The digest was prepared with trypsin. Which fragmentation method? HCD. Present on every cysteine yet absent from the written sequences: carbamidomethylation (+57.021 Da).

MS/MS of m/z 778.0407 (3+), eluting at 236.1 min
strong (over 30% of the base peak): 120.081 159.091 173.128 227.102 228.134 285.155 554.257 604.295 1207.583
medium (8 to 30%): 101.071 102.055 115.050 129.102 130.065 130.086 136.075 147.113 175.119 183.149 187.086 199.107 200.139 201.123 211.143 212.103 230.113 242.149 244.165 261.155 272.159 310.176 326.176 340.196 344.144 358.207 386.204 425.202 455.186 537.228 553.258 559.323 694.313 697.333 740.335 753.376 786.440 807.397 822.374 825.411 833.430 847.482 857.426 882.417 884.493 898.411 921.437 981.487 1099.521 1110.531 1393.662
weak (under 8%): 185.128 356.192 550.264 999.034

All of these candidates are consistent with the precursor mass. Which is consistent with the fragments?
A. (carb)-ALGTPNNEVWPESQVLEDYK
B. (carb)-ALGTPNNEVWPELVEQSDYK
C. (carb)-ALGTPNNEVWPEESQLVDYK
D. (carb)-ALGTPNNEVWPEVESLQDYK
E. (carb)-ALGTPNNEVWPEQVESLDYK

D, peptide (carb)-ALGTPNNEVWPEVESLQDYK. Count the b and y ions that match: 14 for A, 13 for B, 13 for C, 16 for D and 13 for E.

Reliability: 0.99
Matched peaks: 101.071 imm(Q), 102.055 imm(E), 115.050 b1, 129.102 y1-H2O, 130.086 y1-NH3, 136.075 imm(Y), 147.113 y1, 159.091 imm(W), 173.128 int. SL-CO, 199.107 int. TP, 200.139 a2, 201.123 int. SL, 212.103 int. PN, 227.102 int. PE, 228.134 b2, 242.149 int. LQ, 272.159 int. LGT, 285.155 b3, 310.176 y2, 358.207 a4, 386.204 b4, 425.202 y3, 455.186 int. PNNE, 553.258 y4, 554.257 int. PNNEV, 604.295 y10 2+, 694.313 b7-NH3, 697.333 y11 2+, 740.335 int. PNNEVW, 753.376 y6, 822.374 b8-H2O, 882.417 y7, 921.437 b9-H2O, 981.487 y8, 1110.531 y9, 1207.583 y10, 1393.662 y11